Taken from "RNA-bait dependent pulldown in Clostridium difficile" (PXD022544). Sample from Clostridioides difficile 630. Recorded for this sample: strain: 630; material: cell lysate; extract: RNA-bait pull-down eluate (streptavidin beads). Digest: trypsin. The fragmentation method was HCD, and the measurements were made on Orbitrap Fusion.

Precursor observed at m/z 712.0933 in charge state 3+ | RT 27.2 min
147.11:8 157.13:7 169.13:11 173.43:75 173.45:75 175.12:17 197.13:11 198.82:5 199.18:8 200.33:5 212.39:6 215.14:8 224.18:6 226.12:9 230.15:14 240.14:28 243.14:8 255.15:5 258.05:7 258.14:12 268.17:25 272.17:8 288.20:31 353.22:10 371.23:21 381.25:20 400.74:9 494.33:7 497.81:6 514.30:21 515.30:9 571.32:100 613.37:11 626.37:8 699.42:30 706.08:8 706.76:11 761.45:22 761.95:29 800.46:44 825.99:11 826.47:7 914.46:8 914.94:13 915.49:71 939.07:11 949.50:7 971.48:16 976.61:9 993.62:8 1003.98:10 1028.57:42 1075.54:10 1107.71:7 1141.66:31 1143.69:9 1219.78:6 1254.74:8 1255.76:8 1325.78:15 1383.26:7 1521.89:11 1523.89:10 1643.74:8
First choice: EKLNKPVAILLDTKGPEIR
How sure: 99%
Modifications: none; Chemical formula: C96H168N26O28; Monoisotopic mass: 2133.2521 Da; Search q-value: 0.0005; Protein: Pyruvate kinase (pyk, Q180P2); Protein positions: 59-77; Measured neutral mass: 2133.258 Da; Order not fixed by the main ion series: E1-K2, P6-V7, P16-E17
Ions assigned: {"y1": 175.12, "y2": 288.20, "y4": 514.30, "y5": 571.32, "y6": 699.42, "y7": 800.46, "y7²⁺": 400.74, "y8": 915.49, "y9": 1028.57, "y10": 1141.66, "y11": 1254.74, "y12": 1325.78, "y14": 1521.89, "y14²⁺": 761.45, "y17²⁺": 939.07, "y17³⁺": 626.37, "b2": 258.14, "b3": 371.23, "b4²⁺": 243.14, "b5": 613.37, "b9": 993.62, "b11": 1219.78, "b2-H2O": 240.14, "b3-H2O": 353.22, "a2": 230.15, "parent-H2O³⁺": 706.08, "internal PV-CO": 169.13, "internal PV": 197.13, "internal PVA": 268.17, "internal PVAI": 381.25, "internal PVAIL": 494.33, "y14²⁺ M+1": 761.95}